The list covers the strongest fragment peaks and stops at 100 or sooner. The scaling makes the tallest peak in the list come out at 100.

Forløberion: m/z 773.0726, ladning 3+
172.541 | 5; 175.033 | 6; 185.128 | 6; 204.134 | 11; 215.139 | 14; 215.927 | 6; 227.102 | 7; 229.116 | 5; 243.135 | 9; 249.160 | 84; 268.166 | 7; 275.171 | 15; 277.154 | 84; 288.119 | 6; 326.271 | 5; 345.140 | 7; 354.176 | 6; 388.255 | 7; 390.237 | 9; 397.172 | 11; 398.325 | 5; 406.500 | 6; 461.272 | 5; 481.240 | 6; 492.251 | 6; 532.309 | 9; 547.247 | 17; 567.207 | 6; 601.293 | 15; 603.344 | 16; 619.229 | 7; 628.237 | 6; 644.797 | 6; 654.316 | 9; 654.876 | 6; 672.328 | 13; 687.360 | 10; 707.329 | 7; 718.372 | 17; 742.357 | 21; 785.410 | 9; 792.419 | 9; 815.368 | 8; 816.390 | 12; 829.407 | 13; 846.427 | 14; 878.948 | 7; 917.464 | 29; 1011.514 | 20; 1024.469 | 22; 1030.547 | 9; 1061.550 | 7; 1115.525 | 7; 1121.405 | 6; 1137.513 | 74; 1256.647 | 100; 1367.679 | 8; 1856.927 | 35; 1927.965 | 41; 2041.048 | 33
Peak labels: 204.13 [y2 +GK]; 275.17 [y3 +A]; 388.26 [y4 +L]; 532.31 [y6 +GS]; 603.34 [y7 +A]; 718.37 [y8 +D]; 846.43 [y9 +Q]; 917.46 [y10 +A]; 1030.55 [y11 +L]; 1256.65 [y13 +PE]; 792.42 [y16²⁺ +AKQ]; 1856.93 [y19 +TGD]; 1927.97 [y20 +A]; 2041.05 [y21 +I]; 277.15 [b2 +LY]; 390.24 [b3 +I]; 461.27 [b4 +A]; 1061.55 [b10]; 829.41 [y9-NH3]; 1367.68 [y14-NH3]; 249.16 [a2]; 185.13 [IA internal]; 215.14 [EL-CO internal]; 227.10 [PE internal]; 243.14 [EL internal]; 345.14 [ATGD internal]
Leading candidate: LYIATGDAKQPELAQDAGSLAGK
Reliability: high
Elemental formula: C101H165N27O35; Calculated mass: 2316.1961 Da; Share of listed intensity explained: 62%; From protein: Putative PQQ dependent glucose 1-dehydrogenase (NVIE_023630, A0A060HMB7); Position in protein: 181-203; Organism: Nitrososphaera viennensis; Order not shown by the fragments: L1-Y2, T5-D7, A8-Q10, P11-E12, G18-S19, G22-K23

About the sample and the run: Source species: Nitrososphaera viennensis EN76. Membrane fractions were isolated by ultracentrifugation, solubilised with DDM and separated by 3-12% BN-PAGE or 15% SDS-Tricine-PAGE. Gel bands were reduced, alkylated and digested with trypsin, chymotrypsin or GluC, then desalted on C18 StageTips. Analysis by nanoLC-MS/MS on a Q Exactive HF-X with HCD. Sample details: strain: EN76; material: membrane fraction; medium: freshwater medium with ammonium chloride and pyruvate; setting: continuous bioreactor culture; extract: n-dodecyl-beta-D-maltoside solubilised membrane proteins, gel bands. The protein sample was treated with trypsin for digestion. Charge deconvolution was applied to those fragments whose charge was readable.